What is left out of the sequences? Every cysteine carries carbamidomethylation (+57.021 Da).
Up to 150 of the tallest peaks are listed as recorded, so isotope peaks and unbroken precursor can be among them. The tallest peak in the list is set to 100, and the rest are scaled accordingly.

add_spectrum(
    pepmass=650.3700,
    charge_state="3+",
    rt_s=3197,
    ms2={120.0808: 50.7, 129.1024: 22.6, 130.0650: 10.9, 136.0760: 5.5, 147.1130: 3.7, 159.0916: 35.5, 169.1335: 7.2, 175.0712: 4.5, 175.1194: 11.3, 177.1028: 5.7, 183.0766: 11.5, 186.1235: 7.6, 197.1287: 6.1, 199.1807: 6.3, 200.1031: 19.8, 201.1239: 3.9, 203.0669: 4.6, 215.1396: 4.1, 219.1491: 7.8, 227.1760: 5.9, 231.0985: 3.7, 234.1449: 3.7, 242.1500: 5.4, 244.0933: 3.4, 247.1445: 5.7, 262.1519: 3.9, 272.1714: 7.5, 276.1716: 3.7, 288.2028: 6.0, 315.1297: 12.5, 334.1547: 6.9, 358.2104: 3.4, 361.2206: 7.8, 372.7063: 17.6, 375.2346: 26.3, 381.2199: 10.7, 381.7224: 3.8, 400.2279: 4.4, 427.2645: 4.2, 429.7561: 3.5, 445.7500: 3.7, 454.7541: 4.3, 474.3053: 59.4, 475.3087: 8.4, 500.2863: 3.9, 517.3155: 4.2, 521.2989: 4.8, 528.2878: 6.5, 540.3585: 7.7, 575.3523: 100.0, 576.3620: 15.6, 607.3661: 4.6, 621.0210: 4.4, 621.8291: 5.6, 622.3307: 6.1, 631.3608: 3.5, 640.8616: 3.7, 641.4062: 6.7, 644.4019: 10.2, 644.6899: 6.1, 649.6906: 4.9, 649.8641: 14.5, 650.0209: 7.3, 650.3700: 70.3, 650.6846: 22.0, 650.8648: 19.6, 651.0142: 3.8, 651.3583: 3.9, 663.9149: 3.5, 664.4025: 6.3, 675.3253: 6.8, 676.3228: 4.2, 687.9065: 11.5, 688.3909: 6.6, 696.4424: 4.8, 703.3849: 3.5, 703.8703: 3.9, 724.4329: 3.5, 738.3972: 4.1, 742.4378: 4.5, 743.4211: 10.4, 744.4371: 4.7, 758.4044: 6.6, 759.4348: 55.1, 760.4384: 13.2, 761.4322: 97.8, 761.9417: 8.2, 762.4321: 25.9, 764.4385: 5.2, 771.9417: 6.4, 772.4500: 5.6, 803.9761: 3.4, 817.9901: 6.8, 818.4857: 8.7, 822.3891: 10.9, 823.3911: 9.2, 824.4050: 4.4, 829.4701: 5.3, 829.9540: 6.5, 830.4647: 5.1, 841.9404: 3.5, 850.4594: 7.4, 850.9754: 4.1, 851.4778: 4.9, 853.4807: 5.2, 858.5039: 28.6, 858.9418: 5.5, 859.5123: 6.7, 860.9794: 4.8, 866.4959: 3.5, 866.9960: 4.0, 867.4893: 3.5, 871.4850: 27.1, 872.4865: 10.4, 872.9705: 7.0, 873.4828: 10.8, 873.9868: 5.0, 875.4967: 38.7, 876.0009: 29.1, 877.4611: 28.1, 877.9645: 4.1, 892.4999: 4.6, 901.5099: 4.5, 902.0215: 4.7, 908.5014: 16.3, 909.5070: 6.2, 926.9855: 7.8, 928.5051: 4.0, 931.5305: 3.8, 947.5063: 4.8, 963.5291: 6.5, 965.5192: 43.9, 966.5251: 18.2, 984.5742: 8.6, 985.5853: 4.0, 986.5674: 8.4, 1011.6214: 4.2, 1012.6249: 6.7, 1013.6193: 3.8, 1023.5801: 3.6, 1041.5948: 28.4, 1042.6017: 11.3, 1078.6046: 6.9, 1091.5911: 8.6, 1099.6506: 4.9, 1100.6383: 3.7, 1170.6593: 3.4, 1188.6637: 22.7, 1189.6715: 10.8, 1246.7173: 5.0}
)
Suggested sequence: GKIQLTTELGFWTVSLR, probability 99%
PTMs: none; Chemical formula: C90H145N23O25; Calculated mass: 1948.0782 Da; Residues the ladder does not order: I3-Q4
What each peak is: imm F at 120.0808 | imm W at 159.0916 | y1 at 175.1194 | b2 at 186.1235 | internal-LT-H2O at 197.1287 | internal-TV at 201.1239 | internal-LT at 215.1396 | internal-TE at 231.0985 | internal-IQ at 242.1500 | y2 at 288.2028 | internal-FW at 334.1547 | y3-NH3 at 358.2104 | y6-NH3++ at 372.7063 | y3 at 375.2346 | y6++ at 381.2199 | y6++ 13C at 381.7224 | b4 at 427.2645 | y7-H2O++ at 445.7500 | y7++ at 454.7541 | y4 at 474.3053 | y4 13C at 475.3087 | b10++ at 521.2989 | b5 at 540.3585 | y5 at 575.3523 | y16+++ at 631.3608 | b6 at 641.4062 | parent-NH3+++ at 644.6899 | parent+++ at 650.3700 | b7-H2O at 724.4329 | b13++ at 738.3972 | b7 at 742.4378 | y6-H2O at 743.4211 | y6 at 761.4322 | y6 13C at 762.4321 | b8-H2O at 853.4807 | b8 at 871.4850 | b8 13C at 872.4865 | y15-H2O++ at 873.4828 | y15-H2O++ 13C at 873.9868 | y7 at 908.5014 | y7 13C at 909.5070 | y8-H2O at 947.5063 | y8 at 965.5192 | y8 13C at 966.5251 | b9 at 984.5742 | b9 13C at 985.5853 | b10-H2O at 1023.5801 | b10 at 1041.5948 | b10 13C at 1042.6017 | y9 at 1078.6046 | b11-H2O at 1170.6593 | b11 at 1188.6637 | b11 13C at 1189.6715

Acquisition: The sample: run type: standard. Fragmentation was carried out by HCD. Origin: chemical peptide synthesis.